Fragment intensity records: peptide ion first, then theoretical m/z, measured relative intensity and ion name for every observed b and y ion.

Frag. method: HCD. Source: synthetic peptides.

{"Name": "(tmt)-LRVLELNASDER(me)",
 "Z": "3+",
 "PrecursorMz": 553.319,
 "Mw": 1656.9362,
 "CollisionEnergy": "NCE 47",
 "mz": [189.135, 250.181, 299.716, 318.177, 343.254, 356.258, 420.779, 433.204, 477.321, 499.355, 534.342, 569.861, 591.273, 670.890, 705.316, 818.400, 840.550, 947.443, 953.635, 1060.527, 1067.677],
 "rel_int": [61, 18, 2, 100, 13, 4, 26, 3, 7, 5, 22, 3, 9, 3, 10, 5, 9, 3, 2, 2, 3],
 "ion": ["y1", "b2++", "b3++", "y2", "b1", "b4++", "b5++", "y3", "b6++", "b2", "b7++", "b8++", "y5", "b10++", "y6", "y7", "b5", "y8", "b6", "y9", "b7"]}

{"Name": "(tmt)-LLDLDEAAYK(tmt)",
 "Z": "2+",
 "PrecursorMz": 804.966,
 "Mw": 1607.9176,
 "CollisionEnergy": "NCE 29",
 "mz": [343.254, 376.276, 456.338, 539.339, 571.365, 610.376, 681.413, 684.449, 799.476, 810.456, 925.483, 928.519, 999.556, 1038.567, 1070.593, 1153.594, 1233.656, 1266.678],
 "rel_int": [44, 33, 30, 26, 100, 23, 28, 20, 76, 67, 24, 24, 19, 79, 22, 30, 16, 35],
 "ion": ["b1", "y1", "b2", "y2", "b3", "y3", "y4", "b4", "b5", "y5", "y6", "b6", "b7", "y7", "b8", "y8", "b9", "y9"]}

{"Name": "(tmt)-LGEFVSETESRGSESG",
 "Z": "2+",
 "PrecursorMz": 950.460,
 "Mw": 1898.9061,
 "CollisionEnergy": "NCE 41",
 "mz": [163.071, 292.114, 343.254, 400.276, 529.318, 592.269, 676.387, 679.301, 732.880, 775.455, 808.343, 862.487, 909.391, 991.530, 1038.433, 1092.578, 1125.465, 1221.620, 1224.534, 1308.652, 1371.602, 1500.645, 1557.666],
 "rel_int": [8, 3, 55, 37, 100, 10, 73, 68, 4, 46, 5, 22, 23, 22, 5, 9, 21, 8, 10, 4, 14, 4, 17],
 "ion": ["y2", "y3", "b1", "b2", "b3", "y6", "b4", "y7", "b11++", "b5", "y8", "b6", "y9", "b7", "y10", "b8", "y11", "b9", "y12", "b10", "y13", "y14", "y15"]}

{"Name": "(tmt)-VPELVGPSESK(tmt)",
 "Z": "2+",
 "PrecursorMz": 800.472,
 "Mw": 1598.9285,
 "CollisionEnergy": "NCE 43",
 "mz": [329.239, 376.276, 388.721, 426.291, 463.308, 555.334, 592.350, 668.418, 679.382, 767.486, 776.435, 824.508, 833.457, 932.525, 1045.609, 1271.704],
 "rel_int": [100, 23, 2, 3, 31, 23, 7, 10, 5, 3, 17, 1, 30, 8, 3, 4],
 "ion": ["b1", "y1", "y5++", "b2", "y2", "b3", "y3", "b4", "y4", "b5", "y5", "b6", "y6", "y7", "y8", "y10"]}

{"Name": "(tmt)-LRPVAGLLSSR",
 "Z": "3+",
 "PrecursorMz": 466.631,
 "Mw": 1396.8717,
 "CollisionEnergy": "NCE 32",
 "mz": [175.119, 231.637, 250.181, 262.151, 298.708, 343.254, 348.242, 349.183, 383.760, 412.271, 450.269, 462.267, 468.813],
 "rel_int": [88, 2, 43, 15, 5, 31, 7, 50, 6, 58, 5, 64, 100],
 "ion": ["y1", "y4++", "b2++", "y2", "b3++", "b1", "b4++", "y3", "b5++", "b6++", "y9++", "y4", "b7++"]}

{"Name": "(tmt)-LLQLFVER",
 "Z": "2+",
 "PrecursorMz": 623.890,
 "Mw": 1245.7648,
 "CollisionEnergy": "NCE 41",
 "mz": [175.119, 304.162, 343.254, 403.230, 456.338, 550.298, 584.397, 663.382, 697.481, 791.441, 844.549, 904.525, 943.618, 1072.660],
 "rel_int": [89, 9, 51, 8, 41, 11, 100, 14, 82, 20, 52, 41, 9, 13],
 "ion": ["y1", "y2", "b1", "y3", "b2", "y4", "b3", "y5", "b4", "y6", "b5", "y7", "b6", "b7"]}

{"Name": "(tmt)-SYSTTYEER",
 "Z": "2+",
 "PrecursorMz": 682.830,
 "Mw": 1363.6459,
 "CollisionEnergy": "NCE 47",
 "mz": [175.119, 304.162, 317.202, 349.161, 433.204, 480.266, 567.298, 596.267, 668.345, 697.315, 769.393, 798.363, 885.395, 932.456, 1048.458],
 "rel_int": [100, 63, 41, 1, 4, 18, 18, 3, 15, 2, 12, 2, 3, 1, 1],
 "ion": ["y1", "y2", "b1", "y5++", "y3", "b2", "b3", "y4", "b4", "y5", "b5", "y6", "y7", "b6", "y8"]}

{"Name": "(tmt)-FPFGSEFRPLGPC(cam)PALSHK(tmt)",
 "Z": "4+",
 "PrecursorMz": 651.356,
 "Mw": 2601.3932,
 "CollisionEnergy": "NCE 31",
 "mz": [257.171, 300.687, 357.229, 376.276, 377.239, 392.748, 441.274, 469.266, 513.335, 521.289, 569.816, 570.322, 598.326, 599.316, 600.367, 613.336, 621.360, 642.347, 654.868, 678.381, 703.395, 704.385, 713.451, 732.896, 742.728, 765.413, 781.422, 784.488, 854.980, 861.437, 881.541, 894.456, 919.501, 945.482, 991.528, 1002.024, 1041.571, 1045.540, 1065.062, 1113.588, 1114.070],
 "rel_int": [38, 37, 17, 47, 18, 1, 29, 2, 47, 5, 2, 23, 4, 18, 79, 2, 4, 4, 1, 6, 13, 18, 29, 58, 19, 4, 4, 8, 2, 100, 15, 17, 2, 66, 2, 22, 2, 24, 2, 2, 2],
 "ion": ["y2++", "y3++", "y4++", "y1", "b1", "y5++", "y6++", "y11+++", "y2", "y7++", "y8++", "y13+++", "y9++", "b8++", "y3", "y14+++", "b3", "y15+++", "y10++", "b4", "y11++", "b10++", "y4", "b11++", "y18+++", "b5", "b12++", "y5", "y13++", "b13++", "y6", "b6", "y14++", "b15++", "y16++", "b16++", "y7", "b17++", "y17++", "y18++", "b18++"]}

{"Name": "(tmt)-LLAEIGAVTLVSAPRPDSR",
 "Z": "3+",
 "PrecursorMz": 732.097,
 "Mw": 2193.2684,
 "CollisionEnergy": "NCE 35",
 "mz": [175.119, 262.151, 343.254, 364.196, 443.230, 456.338, 474.231, 527.375, 599.831, 649.365, 656.418, 713.394, 727.385, 769.502, 769.936, 798.422, 826.524, 834.457, 861.030, 869.976, 885.454, 897.561, 926.518, 967.070, 984.522, 996.629, 1010.586, 1097.677, 1198.654, 1309.829, 1425.781],
 "rel_int": [4, 100, 14, 1, 1, 10, 3, 6, 2, 1, 17, 5, 3, 8, 6, 2, 10, 3, 3, 9, 5, 16, 13, 93, 3, 6, 3, 5, 2, 2, 1],
 "ion": ["y1", "y2", "b1", "y6++", "y8++", "b2", "y4", "b3", "y11++", "y12++", "b4", "y14++", "y6", "b5", "y15++", "y7", "b6", "y16++", "b15++", "y17++", "y8", "b7", "y18++", "b17++", "y9", "b8", "b18++", "b9", "y11", "b11", "y14"]}

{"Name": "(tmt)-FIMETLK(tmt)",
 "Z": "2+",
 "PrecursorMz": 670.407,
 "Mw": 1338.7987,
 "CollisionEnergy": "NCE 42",
 "mz": [376.276, 377.239, 489.360, 490.323, 590.407, 621.363, 719.450, 750.406, 850.491, 851.453, 963.575],
 "rel_int": [53, 100, 22, 45, 25, 22, 13, 26, 17, 18, 8],
 "ion": ["y1", "b1", "y2", "b2", "y3", "b3", "y4", "b4", "y5", "b5", "y6"]}

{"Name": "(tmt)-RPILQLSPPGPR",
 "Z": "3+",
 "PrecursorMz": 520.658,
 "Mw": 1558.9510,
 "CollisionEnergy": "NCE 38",
 "mz": [175.119, 193.639, 213.627, 262.153, 272.172, 298.708, 329.193, 355.250, 386.271, 419.279, 426.246, 475.821, 519.337, 523.299, 567.863, 596.408, 610.331, 644.901, 709.492, 723.415, 837.551, 851.473, 950.635, 964.557, 1037.667, 1174.694],
 "rel_int": [21, 6, 4, 34, 6, 7, 8, 13, 7, 100, 56, 40, 74, 96, 13, 4, 65, 31, 7, 41, 18, 18, 5, 6, 14, 10],
 "ion": ["y1", "b1++", "y4++", "y5++", "y2", "b3++", "y3", "b4++", "b1", "b5++", "y4", "b6++", "b7++", "y5", "b8++", "b3", "y6", "b10++", "b4", "y7", "b5", "y8", "b6", "y9", "b7", "y11"]}

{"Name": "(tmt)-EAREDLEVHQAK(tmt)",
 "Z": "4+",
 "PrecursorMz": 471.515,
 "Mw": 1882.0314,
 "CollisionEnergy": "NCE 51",
 "mz": [293.679, 358.200, 359.213, 376.276, 415.714, 430.250, 447.313, 472.256, 536.777, 575.371, 830.421, 943.505, 1072.547],
 "rel_int": [8, 6, 18, 41, 100, 10, 31, 6, 18, 9, 9, 3, 5],
 "ion": ["b3++", "b4++", "b1", "y1", "b5++", "b2", "y2", "b6++", "b7++", "y3", "b5", "b6", "b7"]}

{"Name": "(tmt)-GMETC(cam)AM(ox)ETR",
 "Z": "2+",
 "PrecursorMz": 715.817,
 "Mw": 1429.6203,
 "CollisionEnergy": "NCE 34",
 "mz": [175.119, 276.167, 287.192, 418.232, 547.275, 648.322, 808.353, 879.390, 1026.426, 1155.468],
 "rel_int": [38, 100, 12, 5, 24, 17, 17, 29, 5, 14],
 "ion": ["y1", "y2", "b1", "b2", "b3", "b4", "b5", "b6", "b7", "b8"]}

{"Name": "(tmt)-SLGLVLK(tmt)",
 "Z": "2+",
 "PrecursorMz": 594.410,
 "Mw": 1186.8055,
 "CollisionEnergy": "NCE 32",
 "mz": [317.202, 376.276, 430.286, 487.308, 489.360, 588.428, 600.392, 699.460, 701.512, 758.534, 812.544, 871.618],
 "rel_int": [90, 100, 71, 47, 86, 75, 80, 63, 19, 60, 31, 34],
 "ion": ["b1", "y1", "b2", "b3", "y2", "y3", "b4", "b5", "y4", "y5", "b6", "y6"]}